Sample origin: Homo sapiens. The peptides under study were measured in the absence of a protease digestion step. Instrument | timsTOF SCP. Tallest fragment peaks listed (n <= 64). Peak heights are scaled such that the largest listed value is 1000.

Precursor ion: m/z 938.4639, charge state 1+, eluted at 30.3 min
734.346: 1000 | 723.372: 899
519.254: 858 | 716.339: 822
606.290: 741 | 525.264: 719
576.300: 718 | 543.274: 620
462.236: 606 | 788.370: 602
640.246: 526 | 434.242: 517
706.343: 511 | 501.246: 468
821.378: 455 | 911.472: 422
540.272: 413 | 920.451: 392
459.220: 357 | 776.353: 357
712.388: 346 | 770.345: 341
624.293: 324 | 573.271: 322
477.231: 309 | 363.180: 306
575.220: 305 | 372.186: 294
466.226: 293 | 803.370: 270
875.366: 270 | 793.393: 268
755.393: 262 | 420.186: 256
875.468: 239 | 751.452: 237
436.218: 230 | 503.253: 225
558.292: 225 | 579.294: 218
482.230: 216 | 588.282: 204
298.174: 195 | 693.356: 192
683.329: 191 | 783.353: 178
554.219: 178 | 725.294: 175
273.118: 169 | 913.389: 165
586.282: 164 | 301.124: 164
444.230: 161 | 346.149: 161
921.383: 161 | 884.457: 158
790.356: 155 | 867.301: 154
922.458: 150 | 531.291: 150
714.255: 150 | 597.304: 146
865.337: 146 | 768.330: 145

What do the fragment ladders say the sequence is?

Neutral precursor mass: 937.457 Da, from m/z 938.4639 at charge 1+.

With water plus a proton (19.018) as the starting point, the y ladder from the C-terminus reads:
y? 477.231: +458.213 = a gap of unknown composition
y? 576.300: +99.069 = V
y? 723.372: +147.072 = F
MH+ minus the last y ion: 215.09 = a gap that fits N + T, or Q + S (order open)

With a proton (1.007) as the starting point, the b ladder from the N-terminus reads:
b? 462.236: +461.229 = a gap of unknown composition
b? 519.254: +57.018 = G
b? 606.290: +87.036 = S
b? 734.346: +128.056 = Q
b? 821.378: +87.032 = S
From the end of the b ladder to the whole peptide (MH+, less water): 99.08 = V

What the steps support is {215.09}FVGSQSV; they leave the rest open.

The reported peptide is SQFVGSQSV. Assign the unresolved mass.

215.09 Da is SQ, whose residues add up to 215.091.
Its calculated mass is 937.451 Da, and the precursor gives 937.457.

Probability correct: 99%
Peak assignments: 734.346 is b7, 723.372 is y7, 519.254 is b5, 716.339 is b7-H2O, 606.290 is b6, 576.300 is y6, 462.236 is b4, 434.242 is a4, 706.343 is y7-NH3, 501.246 is b5-H2O, 821.378 is b8, 920.451 is prec-H2O, 459.220 is y5-H2O, 477.231 is y5, 372.186 is internal-VGSQ, 803.370 is b8-H2O, 793.393 is a8, 558.292 is y6-H2O, 588.282 is b6-H2O, 273.118 is internal-GSQ, 444.230 is b4-H2O